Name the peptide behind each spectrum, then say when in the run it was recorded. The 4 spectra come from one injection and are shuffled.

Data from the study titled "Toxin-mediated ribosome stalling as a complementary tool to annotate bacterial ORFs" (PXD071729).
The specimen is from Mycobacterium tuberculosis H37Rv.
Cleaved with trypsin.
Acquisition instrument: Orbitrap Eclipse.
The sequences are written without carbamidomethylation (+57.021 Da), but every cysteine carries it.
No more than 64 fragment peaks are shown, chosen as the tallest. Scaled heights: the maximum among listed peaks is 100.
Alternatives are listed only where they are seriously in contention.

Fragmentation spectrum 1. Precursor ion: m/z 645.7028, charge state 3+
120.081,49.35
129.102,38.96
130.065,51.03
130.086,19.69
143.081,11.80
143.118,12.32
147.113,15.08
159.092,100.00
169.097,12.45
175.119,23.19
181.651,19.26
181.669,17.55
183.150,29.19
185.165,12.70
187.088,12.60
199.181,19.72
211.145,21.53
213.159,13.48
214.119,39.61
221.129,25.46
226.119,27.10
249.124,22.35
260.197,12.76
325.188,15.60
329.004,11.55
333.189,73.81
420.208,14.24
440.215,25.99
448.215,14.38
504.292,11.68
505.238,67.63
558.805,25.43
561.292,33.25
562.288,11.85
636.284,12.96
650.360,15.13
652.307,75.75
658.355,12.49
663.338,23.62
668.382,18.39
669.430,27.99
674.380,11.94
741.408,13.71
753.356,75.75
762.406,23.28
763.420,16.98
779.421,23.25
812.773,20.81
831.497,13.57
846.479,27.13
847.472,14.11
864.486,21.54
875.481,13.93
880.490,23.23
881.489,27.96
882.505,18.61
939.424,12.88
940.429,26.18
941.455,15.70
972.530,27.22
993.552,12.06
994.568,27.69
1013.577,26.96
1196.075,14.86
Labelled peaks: {"129.102": "y1-18", "130.086": "y1-17", "143.118": "a2", "147.113": "y1", "325.188": "b4-18", "420.208": "y4", "562.288": "y6", "650.360": "b7", "663.338": "y7", "762.406": "y8", "846.479": "b9-18", "847.472": "y17^2", "864.486": "b9", "875.481": "y9", "972.530": "y10"}
Leading candidate: LGATVHALTVPLVTAADGTK
Certainty: 99%
Looks chimeric with: VNVKPQVDLWTFGDTGR, 3+, precursor 644.67. Ions: y1 175.119, b2 214.119, y3 333.189, y4 448.215, y5 505.238, y6 652.307, y7 753.356, b8 880.490, y8 939.424
Recorded at 102.9 min

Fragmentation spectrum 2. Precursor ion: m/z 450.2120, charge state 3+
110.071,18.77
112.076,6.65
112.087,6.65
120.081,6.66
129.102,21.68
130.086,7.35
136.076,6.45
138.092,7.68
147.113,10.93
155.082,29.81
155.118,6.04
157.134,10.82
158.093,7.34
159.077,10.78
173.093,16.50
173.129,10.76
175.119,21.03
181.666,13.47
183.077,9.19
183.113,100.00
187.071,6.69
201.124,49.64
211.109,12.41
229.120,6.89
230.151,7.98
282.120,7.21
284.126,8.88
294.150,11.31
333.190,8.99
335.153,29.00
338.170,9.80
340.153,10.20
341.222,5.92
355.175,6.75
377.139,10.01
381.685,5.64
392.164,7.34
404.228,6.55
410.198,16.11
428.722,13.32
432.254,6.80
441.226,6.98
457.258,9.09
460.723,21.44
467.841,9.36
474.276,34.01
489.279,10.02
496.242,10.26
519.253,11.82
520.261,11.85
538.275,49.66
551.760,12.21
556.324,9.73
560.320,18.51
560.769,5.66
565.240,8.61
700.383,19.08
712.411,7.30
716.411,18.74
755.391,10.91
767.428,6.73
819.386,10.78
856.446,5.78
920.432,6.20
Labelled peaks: {"110.071": "imm. H", "120.081": "imm. F", "129.102": "y1-18", "130.086": "y1-17", "147.113": "y1", "201.124": "a2", "211.109": "b2-18", "229.120": "b2", "230.151": "y2-64", "282.120": "int GSH", "294.150": "y2", "338.170": "y5^2", "340.153": "b3-18", "381.685": "y6^2", "410.198": "y7^2", "428.722": "y8-64^2", "441.226": "y3", "460.723": "y8^2", "474.276": "y4-64", "496.242": "y9^2", "520.261": "y4-18", "538.275": "y4", "551.760": "y10-18^2", "560.769": "y10^2", "755.391": "y7-64", "819.386": "y7", "920.432": "y8"}
Leading candidate: EVEATGSHPFM[+15.9949]K
Certainty: 99%
Recorded at 34.5 min

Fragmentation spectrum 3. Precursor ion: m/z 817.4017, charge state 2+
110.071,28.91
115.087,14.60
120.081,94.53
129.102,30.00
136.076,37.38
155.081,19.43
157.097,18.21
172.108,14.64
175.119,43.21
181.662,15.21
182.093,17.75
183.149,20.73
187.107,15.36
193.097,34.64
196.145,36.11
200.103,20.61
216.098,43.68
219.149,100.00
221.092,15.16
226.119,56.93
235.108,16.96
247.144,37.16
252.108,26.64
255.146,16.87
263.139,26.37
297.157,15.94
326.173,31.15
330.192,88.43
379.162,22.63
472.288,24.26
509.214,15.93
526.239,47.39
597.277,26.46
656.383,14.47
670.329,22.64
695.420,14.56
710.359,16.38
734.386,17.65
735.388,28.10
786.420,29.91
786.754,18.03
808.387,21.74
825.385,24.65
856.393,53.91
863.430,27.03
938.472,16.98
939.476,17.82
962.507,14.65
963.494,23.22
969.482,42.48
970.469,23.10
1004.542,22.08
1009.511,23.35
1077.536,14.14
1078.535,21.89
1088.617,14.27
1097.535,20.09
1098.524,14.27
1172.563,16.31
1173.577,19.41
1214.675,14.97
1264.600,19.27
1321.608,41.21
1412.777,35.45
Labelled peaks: {"110.071": "imm. H", "120.081": "imm. F", "136.076": "imm. Y", "219.149": "a2", "247.144": "b2", "379.162": "int SQY", "509.214": "y5-17", "526.239": "y5", "597.277": "y6", "710.359": "y7", "825.385": "y8", "938.472": "y9", "939.476": "y9 M+1", "1009.511": "y10", "1172.563": "y11"}
Leading candidate: FVSQYAIDLAHNAGQ
Certainty: 99%
Recorded at 88.2 min

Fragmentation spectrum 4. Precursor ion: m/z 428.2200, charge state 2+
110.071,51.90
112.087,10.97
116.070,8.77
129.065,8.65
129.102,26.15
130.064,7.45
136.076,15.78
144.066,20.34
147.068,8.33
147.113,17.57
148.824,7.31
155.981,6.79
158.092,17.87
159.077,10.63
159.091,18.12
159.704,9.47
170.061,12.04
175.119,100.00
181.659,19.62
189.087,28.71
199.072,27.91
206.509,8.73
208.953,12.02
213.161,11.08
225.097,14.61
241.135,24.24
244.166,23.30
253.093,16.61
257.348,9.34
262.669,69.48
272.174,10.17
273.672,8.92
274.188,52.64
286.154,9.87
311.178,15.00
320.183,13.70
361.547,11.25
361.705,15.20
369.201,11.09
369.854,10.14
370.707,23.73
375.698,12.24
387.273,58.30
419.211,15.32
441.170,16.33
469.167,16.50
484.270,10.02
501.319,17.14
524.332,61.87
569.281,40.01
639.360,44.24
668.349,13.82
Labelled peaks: {"110.071": "imm. H", "112.087": "imm. R-17", "158.092": "y1-17", "175.119": "y1", "189.087": "a2", "199.072": "b2-18", "213.161": "int IV", "225.097": "int DH-28", "253.093": "int DH", "262.669": "y4^2", "274.188": "y2", "311.178": "y5-18^2", "320.183": "y5^2", "361.705": "y6-18^2", "370.707": "y6^2", "387.273": "y3", "419.211": "precursor-18^2", "469.167": "b4", "524.332": "y4", "639.360": "y5"}
Leading candidate: DTDHIVR
Certainty: 99%
Recorded at 23.3 min